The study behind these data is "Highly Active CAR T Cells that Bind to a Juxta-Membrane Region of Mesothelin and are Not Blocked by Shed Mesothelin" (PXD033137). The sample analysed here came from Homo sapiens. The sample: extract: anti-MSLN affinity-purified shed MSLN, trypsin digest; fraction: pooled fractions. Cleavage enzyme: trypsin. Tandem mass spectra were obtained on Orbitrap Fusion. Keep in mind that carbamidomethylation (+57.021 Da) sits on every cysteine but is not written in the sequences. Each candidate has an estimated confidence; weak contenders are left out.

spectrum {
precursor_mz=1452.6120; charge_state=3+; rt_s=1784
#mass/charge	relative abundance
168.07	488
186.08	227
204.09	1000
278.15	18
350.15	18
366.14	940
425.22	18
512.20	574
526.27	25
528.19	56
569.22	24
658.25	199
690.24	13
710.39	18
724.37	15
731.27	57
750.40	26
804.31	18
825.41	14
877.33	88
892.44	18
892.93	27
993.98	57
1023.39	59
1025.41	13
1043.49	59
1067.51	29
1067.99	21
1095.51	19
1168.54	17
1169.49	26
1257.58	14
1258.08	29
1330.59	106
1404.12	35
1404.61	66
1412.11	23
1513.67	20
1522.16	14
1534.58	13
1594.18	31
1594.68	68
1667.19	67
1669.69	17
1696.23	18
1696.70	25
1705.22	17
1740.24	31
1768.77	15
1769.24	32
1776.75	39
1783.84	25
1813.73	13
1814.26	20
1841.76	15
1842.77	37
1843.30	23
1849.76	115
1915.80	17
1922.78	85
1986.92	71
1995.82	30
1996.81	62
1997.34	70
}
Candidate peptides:
#1 ALSQQNVSMDLATFMK carrying about 2571 Da of N-glycan of unsettled composition, taking the precursor as the M+1 isotope peak (confidence 0.90)
Neutral mass: 4354.814 Da
Peak identities: y2 (278.15) | y3 (425.22) | y4 (526.27) | y6 (710.39) | y7 (825.41) | y9 (1043.49) | b7-NH3 (724.37) | ox HexNAc-2H2O (168.07) | ox HexNAc-H2O (186.08) | ox HexNAc (204.09) | ox HexHexNAc (366.14) | ox HexHexNAcFuc (512.20) | ox Hex2HexNAc (528.19) | Y0(2+) (892.44) | Y1(2+) (993.98) | Y2(2+) (1095.51) | Y2+Fuc(2+) (1168.54) | Y4(2+) (1257.58) | Y4(2+) 13C (1258.08)